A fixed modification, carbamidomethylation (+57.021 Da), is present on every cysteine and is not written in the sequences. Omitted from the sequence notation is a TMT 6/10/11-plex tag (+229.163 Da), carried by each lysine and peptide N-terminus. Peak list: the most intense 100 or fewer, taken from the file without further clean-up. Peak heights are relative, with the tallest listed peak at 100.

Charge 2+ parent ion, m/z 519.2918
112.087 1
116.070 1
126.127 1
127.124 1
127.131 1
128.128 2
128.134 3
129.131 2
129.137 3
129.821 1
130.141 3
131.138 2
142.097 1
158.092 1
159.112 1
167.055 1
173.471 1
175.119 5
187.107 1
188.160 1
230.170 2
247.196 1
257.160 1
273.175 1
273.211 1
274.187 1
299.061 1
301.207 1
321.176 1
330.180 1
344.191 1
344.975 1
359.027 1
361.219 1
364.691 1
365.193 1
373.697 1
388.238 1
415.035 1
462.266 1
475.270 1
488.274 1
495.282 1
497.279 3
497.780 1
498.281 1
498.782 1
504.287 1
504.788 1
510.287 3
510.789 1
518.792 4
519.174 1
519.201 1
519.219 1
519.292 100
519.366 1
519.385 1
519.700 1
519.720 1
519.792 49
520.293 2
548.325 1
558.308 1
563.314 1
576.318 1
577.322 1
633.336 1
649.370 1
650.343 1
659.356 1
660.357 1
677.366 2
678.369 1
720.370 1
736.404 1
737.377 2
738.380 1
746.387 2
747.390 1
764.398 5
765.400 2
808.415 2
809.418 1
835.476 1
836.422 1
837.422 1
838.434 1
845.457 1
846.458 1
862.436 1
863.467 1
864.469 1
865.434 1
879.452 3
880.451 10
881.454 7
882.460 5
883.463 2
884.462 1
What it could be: {"ASSTTSVR": "near certain"}
Mods: only the fixed ones | Monoisotopic mass: 1036.5716 Da | Precursor error: -2.4 ppm | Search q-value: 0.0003 | Protein match: Methyltransferase-like protein (CTHT_0004390, G0RZV9) | Organism: Chaetomium thermophilum | Order not fixed by the main ion series: none
Fragment annotation: 519.292: parent^2, 764.398: b6, 175.119: y1, 129.137: tag reporter, 128.134: tag reporter, 130.141: tag reporter, 510.287: parent-18^2, 128.128: tag reporter, 746.387: b6-18, 131.138: tag reporter, 129.131: tag reporter, 737.377: y7, 677.366: b5, 230.170: whole tag, 765.400: b6 isotope, 576.318: b4, 863.467: b7, 510.789: parent-18^2 isotope, 301.207: b1, 158.092: y1-17, 257.160: y2-17, 845.457: b7-18, 659.356: b5-18, 747.390: b6-18 isotope, 738.380: y7 isotope, 273.211: a1, 835.476: a7, 864.469: b7 isotope, 475.270: b3, 650.343: y6, 736.404: a6, 127.131: tag reporter, 344.191: y3-17, 678.369: b5 isotope, 388.238: b2, 127.124: tag reporter, 274.187: y2, 187.107: int SV, 126.127: tag reporter, 649.370: a5, 558.308: b4-18, 846.458: b7-18 isotope, 112.087: immonium R-17, 462.266: y4, 563.314: y5, 548.325: a4, 577.322: b4 isotope, 159.112: int SV-28, 660.357: b5-18 isotope, 361.219: y3

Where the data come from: The analysed material came from Thermochaetoides thermophila. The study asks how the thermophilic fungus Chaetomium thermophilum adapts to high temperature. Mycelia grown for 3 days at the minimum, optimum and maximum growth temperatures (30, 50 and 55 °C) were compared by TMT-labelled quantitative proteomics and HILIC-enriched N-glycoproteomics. Proteins were proteolysed with trypsin. Fragmentation was carried out by HCD, with Q Exactive Plus as the instrument.